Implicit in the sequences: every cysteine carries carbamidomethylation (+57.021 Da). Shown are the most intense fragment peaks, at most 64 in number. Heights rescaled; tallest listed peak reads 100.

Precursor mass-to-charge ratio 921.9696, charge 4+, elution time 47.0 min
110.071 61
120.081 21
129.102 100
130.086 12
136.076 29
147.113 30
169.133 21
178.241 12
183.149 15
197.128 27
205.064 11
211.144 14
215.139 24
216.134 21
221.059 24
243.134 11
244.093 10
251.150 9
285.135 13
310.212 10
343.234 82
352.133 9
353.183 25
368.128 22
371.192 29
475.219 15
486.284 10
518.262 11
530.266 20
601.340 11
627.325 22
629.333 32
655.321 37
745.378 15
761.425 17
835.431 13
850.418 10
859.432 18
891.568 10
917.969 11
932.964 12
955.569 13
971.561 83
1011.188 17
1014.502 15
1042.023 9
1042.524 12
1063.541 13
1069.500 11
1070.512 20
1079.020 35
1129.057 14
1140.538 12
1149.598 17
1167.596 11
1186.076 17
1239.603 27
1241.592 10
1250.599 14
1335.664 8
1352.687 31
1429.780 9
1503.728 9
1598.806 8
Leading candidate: EIQFHPTTDAVLHIDFYEVNESKPIVM(diox)GVPVK
Confidence: good
Runners-up: n/a
PTMs: dioxidation on M27
Mass error: -1.4 ppm
Matched intensity: 81%
Bond coverage: 19 of 31
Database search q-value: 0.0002
Protein match: Large ribosomal subunit protein bL25 (rplY, A0A1P8JK08)
Residues the ladder does not order: E1-I2, P6-D9, N20-K23, P24-I25, V26-V29, P30-V31
Peak annotations:
| m/z | ion |
|---|---|
| 110.071 | Imm-H |
| 120.081 | Imm-F |
| 129.102 | y1-H2O |
| 130.086 | y1-NH3 |
| 136.076 | Imm-Y |
| 147.113 | y1 |
| 169.133 | internal-VP-CO |
| 183.149 | internal-PI-CO |
| 197.128 | internal-VP |
| 211.144 | internal-PI |
| 215.139 | a2 |
| 216.134 | internal-SK |
| 221.059 | internal-M(diox)G |
| 243.134 | b2 |
| 244.093 | internal-NE |
| 251.150 | internal-LH |
| 285.135 | internal-FH |
| 310.212 | internal-PIV |
| 343.234 | y3 |
| 353.183 | b3-H2O |
| 371.192 | b3 |
| 486.284 | y9²⁺ |
| 518.262 | b4 |
| 530.266 | internal-PIVM(diox)G |
| 627.325 | a5 |
| 629.333 | internal-PIVM(diox)GV |
| 655.321 | b5 |
| 745.378 | b13²⁺ |
| 761.425 | y7 |
| 850.418 | b15-H2O²⁺ |
| 859.432 | b15²⁺ |
| 932.964 | b16²⁺ |
| 971.561 | y9 |
| 1014.502 | b17²⁺ |
| 1042.023 | y18²⁺ |
| 1042.524 | y18²⁺ isotope |
| 1069.500 | b9 |
| 1070.512 | b18-NH3²⁺ |
| 1079.020 | b18²⁺ |
| 1140.538 | b10 |
| 1239.603 | b11 |
| 1241.592 | b21-NH3²⁺ |
| 1335.664 | b12-NH3 |
| 1352.687 | b12 |
| 1429.780 | y13 |

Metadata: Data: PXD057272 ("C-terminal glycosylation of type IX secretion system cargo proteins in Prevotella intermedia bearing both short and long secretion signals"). Sample origin: Prevotella intermedia ATCC 25611 = DSM 20706. Conditions of this sample: strain: ATCC 25611; medium: brain-heart infusion and tryptic soy broth with hemin, vitamin K and cysteine; time: 24 h growth. Digested with trypsin. Instrument = Orbitrap Fusion Lumos.